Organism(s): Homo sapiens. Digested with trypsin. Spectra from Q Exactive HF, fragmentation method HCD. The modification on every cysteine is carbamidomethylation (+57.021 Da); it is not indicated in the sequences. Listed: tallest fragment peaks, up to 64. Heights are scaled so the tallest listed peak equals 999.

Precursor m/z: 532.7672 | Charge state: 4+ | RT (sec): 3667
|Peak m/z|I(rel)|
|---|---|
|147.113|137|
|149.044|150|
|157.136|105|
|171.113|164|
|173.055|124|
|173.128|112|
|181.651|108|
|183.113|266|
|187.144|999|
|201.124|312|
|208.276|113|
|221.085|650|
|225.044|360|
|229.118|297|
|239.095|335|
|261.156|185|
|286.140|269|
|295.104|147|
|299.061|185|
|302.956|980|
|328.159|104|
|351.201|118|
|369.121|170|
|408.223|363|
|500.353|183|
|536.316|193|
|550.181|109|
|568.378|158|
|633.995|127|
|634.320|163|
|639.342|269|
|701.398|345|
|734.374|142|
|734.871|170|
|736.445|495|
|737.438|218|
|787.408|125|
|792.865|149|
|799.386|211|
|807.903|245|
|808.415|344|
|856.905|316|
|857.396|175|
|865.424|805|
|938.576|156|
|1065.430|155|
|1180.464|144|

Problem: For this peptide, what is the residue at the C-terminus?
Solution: Lysine (K)

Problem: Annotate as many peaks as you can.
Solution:
147.113	y(1)
201.124	a(2)
229.118	b(2)
261.156	y(2)
286.140	b(3)
408.223	y(3)
536.316	y(4)
633.995	y(16)(3+)
734.374	y(12)(2+)
734.871	y(12)(2+) iso1
736.445	y(6)
799.386	y(13)-NH3(2+)
807.903	y(13)(2+)
856.905	y(14)-NH3(2+)
865.424	y(14)(2+)

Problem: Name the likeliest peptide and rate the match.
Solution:
#1 IDGLDFCRDSNVSLKFNK (confidence 99%)

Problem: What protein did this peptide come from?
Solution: Histone acetyltransferase KAT6A (KAT6A, Q92794), residues 387 to 404.

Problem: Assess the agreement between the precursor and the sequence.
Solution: The deviation from the calculated m/z of 532.7677 is -1.0 ppm.

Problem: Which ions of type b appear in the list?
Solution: b2 and b3.

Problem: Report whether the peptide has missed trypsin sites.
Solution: Number missed: 2, directly after R8 and K15.